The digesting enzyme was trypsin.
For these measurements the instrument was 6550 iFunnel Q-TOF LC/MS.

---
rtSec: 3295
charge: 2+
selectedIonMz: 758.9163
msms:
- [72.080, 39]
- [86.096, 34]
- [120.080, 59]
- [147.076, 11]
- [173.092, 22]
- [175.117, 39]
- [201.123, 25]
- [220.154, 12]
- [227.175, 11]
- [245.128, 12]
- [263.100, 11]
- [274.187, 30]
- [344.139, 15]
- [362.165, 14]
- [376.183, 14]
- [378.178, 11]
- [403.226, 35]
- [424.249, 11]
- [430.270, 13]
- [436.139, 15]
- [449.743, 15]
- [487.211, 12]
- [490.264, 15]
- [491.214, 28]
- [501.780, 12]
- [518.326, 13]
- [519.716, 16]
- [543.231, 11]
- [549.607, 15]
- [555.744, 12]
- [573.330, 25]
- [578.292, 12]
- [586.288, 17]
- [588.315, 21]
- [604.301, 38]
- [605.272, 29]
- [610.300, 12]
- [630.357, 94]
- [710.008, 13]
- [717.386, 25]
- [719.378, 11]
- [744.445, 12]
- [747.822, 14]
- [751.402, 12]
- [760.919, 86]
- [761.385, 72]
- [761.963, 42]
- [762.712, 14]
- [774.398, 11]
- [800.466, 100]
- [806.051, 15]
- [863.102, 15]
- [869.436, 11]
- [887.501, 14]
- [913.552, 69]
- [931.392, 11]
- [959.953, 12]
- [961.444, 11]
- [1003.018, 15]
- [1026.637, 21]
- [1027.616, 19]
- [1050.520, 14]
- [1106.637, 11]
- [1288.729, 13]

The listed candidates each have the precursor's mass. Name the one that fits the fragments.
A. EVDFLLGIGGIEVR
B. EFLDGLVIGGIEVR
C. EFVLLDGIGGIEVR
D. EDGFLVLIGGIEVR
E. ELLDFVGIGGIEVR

Answer: A, EVDFLLGIGGIEVR.

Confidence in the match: confident, 99%
Matched peaks: y1 = 175.117, y2 = 274.187, y3 = 403.226, y5 = 573.330, y6 = 630.357, y8 = 800.466, y9 = 913.552, y10 = 1026.637, y12 = 1288.729, b3 = 344.139, b4 = 491.214, b5 = 604.301, b6 = 717.386, b7 = 774.398, b8 = 887.501, b5-H2O = 586.288, a2 = 201.123, int(LL) = 227.175, int(DF) = 263.100, imm(V) = 72.080, imm(L/I) = 86.096, imm(F) = 120.080